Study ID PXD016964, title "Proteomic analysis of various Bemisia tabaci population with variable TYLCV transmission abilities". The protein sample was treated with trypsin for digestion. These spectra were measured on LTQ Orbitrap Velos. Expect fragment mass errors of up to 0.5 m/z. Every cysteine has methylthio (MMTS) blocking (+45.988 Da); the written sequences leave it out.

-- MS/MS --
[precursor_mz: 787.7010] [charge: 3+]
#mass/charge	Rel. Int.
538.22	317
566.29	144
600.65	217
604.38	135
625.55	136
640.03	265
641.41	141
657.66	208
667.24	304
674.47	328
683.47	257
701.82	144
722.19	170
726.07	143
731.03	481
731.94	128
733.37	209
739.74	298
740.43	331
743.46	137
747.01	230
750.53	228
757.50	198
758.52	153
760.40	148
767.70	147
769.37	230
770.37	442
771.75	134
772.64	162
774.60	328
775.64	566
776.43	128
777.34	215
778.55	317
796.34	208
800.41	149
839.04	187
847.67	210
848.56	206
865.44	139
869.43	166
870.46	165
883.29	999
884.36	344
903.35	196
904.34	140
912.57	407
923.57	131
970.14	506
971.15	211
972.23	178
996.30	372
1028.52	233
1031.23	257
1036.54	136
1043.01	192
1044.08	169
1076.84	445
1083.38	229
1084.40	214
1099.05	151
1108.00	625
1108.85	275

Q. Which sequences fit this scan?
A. QRENIEVFDFSLSEEDFEK (prob. 0.99)

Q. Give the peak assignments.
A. y4 at 538.22 | b9(2+) at 566.29 | b10(2+) at 640.03 | y5 at 667.24 | b11(2+) at 683.47 | y12(2+) at 747.01 | b6 at 770.37 | y6 or y13(2+) at 796.34 | b7 at 869.43 | y7 at 883.29 | y7+i at 884.36 | b15(2+) at 912.57 | b16(2+) at 970.14 | y8 at 996.30 | y9 at 1083.38 | b18(2+) at 1108.00

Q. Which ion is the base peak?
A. The signal at m/z 883.29 is annotated y7: the last 7 residues (SEEDFEK), charge 1+.

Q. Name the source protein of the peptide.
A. NADP-dependent oxidoreductase domain-containing protein (BEMITA_LOCUS11963, A0A9P0AK48), residues 291 to 309; the same sequence is also encoded elsewhere (other genes: 1).

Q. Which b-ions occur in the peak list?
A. b6, b7, b9, b10, b11, b15, b16 and b18.